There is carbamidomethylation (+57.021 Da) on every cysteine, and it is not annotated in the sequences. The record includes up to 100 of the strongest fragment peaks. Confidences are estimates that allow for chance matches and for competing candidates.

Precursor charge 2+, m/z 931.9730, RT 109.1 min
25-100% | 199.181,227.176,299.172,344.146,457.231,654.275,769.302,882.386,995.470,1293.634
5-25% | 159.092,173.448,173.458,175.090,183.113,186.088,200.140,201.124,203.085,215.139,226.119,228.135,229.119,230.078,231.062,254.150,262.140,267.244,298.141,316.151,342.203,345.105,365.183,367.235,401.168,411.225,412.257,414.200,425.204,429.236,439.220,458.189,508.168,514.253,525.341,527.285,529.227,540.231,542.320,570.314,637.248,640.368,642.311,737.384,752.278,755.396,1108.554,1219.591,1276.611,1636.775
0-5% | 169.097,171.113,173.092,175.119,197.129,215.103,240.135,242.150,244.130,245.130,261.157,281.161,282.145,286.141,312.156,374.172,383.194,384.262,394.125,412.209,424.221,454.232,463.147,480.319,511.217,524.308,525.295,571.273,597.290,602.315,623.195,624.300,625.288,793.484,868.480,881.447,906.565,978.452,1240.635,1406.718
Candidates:
1) IIDDIGQILIDNDYDK (firm, 99%)
PTMs: none
Chemical formula: C82H131N19O30
Mass error: +0.3 ppm
Matched intensity: 74%
Backbone bonds with an ion: 12 of 15
Order not fixed by the main ion series: G6-Q7, D15-K16
Peak identities: 171.113 int. IG, 186.088 int. GQ, 199.181 a2, 201.124 int. ID-CO, 227.176 b2, 229.119 int. ID, 230.078 int. DN, 231.062 int. DD, 242.150 int. QI, 244.130 y2-H2O, 262.140 y2, 286.141 int. DIG, 299.172 int. IGQ, 342.203 b3, 344.146 int. IDD, 345.105 int. DND, 394.125 int. DYD, 401.168 int. DDIG, 412.257 int. IGQI, 414.200 int. DIGQ, 425.204 y3, 429.236 a4, 439.220 b4-H2O, 457.231 b4, 458.189 int. IDND, 508.168 int. DNDY, 540.231 y4, 542.320 a5, 570.314 b5, 637.248 y5-NH3, 654.275 y5, 737.384 b7-H2O, 752.278 y6-NH3, 755.396 b7, 769.302 y6, 868.480 b8, 882.386 y7, 978.452 y8-NH3, 995.470 y8, 1108.554 y9, 1219.591 y10-NH3, 1276.611 y11-NH3, 1293.634 y11, 1406.718 y12, 1636.775 y14

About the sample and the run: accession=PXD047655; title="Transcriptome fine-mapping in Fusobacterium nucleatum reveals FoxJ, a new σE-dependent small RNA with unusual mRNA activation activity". Source organism: Fusobacterium nucleatum subsp. nucleatum ATCC 23726. Sample conditions: strain: ATCC 23726; material: cells; genome: NZ_CP028109.1. The proteins were cleaved with trypsin. Fragmentation by HCD; spectra measured on Orbitrap Fusion.